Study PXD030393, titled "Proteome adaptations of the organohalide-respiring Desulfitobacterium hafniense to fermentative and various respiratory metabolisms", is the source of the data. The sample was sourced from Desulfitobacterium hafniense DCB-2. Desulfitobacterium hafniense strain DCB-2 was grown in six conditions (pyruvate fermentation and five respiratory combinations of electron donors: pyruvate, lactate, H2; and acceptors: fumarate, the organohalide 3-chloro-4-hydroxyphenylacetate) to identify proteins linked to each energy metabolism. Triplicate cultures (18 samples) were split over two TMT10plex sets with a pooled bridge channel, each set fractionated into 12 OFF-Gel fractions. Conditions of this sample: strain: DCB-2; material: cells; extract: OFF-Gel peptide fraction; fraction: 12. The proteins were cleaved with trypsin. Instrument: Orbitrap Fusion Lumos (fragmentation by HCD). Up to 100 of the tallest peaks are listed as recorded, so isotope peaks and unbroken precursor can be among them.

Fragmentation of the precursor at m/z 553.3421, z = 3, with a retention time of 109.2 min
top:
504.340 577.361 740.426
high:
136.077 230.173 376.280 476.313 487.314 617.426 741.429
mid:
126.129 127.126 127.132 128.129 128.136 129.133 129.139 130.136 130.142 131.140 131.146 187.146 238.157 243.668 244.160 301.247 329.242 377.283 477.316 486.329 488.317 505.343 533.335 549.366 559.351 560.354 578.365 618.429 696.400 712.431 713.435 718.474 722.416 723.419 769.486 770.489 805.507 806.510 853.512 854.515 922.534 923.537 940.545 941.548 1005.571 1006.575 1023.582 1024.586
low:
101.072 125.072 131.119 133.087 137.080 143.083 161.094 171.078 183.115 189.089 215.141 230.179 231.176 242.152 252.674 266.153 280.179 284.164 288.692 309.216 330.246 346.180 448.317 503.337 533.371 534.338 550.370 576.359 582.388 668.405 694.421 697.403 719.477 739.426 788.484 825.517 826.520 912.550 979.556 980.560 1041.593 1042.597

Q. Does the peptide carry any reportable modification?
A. Yes (a TMT 6/10/11-plex tag on the N-terminus and a TMT 6/10/11-plex tag on K10).

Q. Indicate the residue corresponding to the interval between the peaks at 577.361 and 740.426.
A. It works out to 163.065, which fits tyrosine (Y) (residue mass 163.063).

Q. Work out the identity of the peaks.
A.
101.072	immonium Q
126.129	reporter ion
127.126	reporter ion
127.132	reporter ion
128.129	reporter ion
128.136	reporter ion
129.133	reporter ion
129.139	reporter ion
130.136	reporter ion
130.142	reporter ion
131.140	reporter ion
131.146	reporter ion
136.077	immonium Y
137.080	immonium Y M+1
161.094	ST-CO internal
171.078	ST-H2O internal
187.146	TL-CO internal
189.089	ST internal
215.141	TL internal
230.173	intact tag
231.176	intact tag M+1
242.152	LQ internal
244.160	y2-NH3^2
252.674	y2^2
301.247	a1
309.216	y3^2
329.242	b1
330.246	b1 M+1
376.280	y1
377.283	y1 M+1
448.317	a2
476.313	b2
477.316	b2 M+1
486.329	y2-H2O
487.314	y2-NH3
488.317	y2-NH3 M+1
504.340	y2
505.343	y2 M+1
549.366	a3
550.370	a3 M+1
559.351	b3-H2O
560.354	b3-H2O M+1
577.361	b3
578.365	b3 M+1
617.426	y3
618.429	y3 M+1
712.431	a4
713.435	a4 M+1
718.474	y4
719.477	y4 M+1
722.416	b4-H2O
723.419	b4-H2O M+1
740.426	b4
741.429	b4 M+1
788.484	y5-NH3
805.507	y5
806.510	y5 M+1
825.517	a5
826.520	a5 M+1
853.512	b5
854.515	b5 M+1
912.550	a6
922.534	b6-H2O
923.537	b6-H2O M+1
940.545	b6
941.548	b6 M+1
1023.582	b7-H2O
1024.586	b7-H2O M+1
1041.593	b7
1042.597	b7 M+1

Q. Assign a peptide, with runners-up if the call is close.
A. (tmt)-VFTYLSTLQK(tmt)
Probability: 99%

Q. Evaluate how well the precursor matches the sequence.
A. Compared with the calculated m/z (553.3358), the error amounts to +11.3 ppm.

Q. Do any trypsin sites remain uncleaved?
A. No missed sites.

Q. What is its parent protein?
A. Methyl-accepting chemotaxis sensory transducer with Cache sensor (Dhaf_3311, B8G2H9), residues 116 to 125.